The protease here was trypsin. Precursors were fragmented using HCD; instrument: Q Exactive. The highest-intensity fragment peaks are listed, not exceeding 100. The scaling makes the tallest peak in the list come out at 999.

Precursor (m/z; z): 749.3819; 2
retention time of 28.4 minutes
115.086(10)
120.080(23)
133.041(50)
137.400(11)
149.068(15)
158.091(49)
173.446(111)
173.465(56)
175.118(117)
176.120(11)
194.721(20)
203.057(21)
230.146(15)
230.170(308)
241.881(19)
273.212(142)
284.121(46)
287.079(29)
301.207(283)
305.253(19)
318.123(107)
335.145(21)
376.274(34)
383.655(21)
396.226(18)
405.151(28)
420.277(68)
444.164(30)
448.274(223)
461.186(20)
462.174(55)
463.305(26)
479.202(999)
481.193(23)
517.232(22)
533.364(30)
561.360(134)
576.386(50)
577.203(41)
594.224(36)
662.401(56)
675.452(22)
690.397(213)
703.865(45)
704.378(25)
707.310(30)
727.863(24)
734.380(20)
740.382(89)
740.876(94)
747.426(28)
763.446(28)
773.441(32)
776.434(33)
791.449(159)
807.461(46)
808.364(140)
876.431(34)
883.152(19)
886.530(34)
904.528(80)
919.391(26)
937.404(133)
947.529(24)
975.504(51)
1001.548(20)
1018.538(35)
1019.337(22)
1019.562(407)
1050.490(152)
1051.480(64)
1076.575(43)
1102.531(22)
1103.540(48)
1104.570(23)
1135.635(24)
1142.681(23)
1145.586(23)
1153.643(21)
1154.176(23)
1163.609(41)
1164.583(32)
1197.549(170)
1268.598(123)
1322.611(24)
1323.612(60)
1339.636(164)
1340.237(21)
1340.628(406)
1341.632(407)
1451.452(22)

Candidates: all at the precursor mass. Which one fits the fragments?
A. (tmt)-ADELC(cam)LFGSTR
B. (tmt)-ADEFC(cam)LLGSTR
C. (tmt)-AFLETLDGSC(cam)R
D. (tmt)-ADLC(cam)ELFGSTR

Option C: (tmt)-AFLETLDGSC(cam)R.

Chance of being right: 99%
Annotation:
ion	m/z
immonium F	120.080
immonium C(cam)	133.041
y1-NH3	158.091
y1	175.118
y1 isotope	176.120
tag ion	230.170
a1	273.212
b1	301.207
y2-NH3	318.123
y2	335.145
y3-NH3	405.151
a2	420.277
b2	448.274
y4-H2O	461.186
y4-NH3	462.174
y4	479.202
y9-NH3++	517.232
a3	533.364
b3	561.360
y5-NH3	577.203
y5	594.224
a4	662.401
b4	690.397
y6	707.310
p-H2O++	740.382
p-NH3++	740.876
b5-H2O	773.441
b5	791.449
y7	808.364
b6-H2O	886.530
b6	904.528
y8-H2O	919.391
y8	937.404
b7-H2O	1001.548
b7	1019.562
y9	1050.490
b8	1076.575
b9-H2O	1145.586
b9	1163.609
y10	1197.549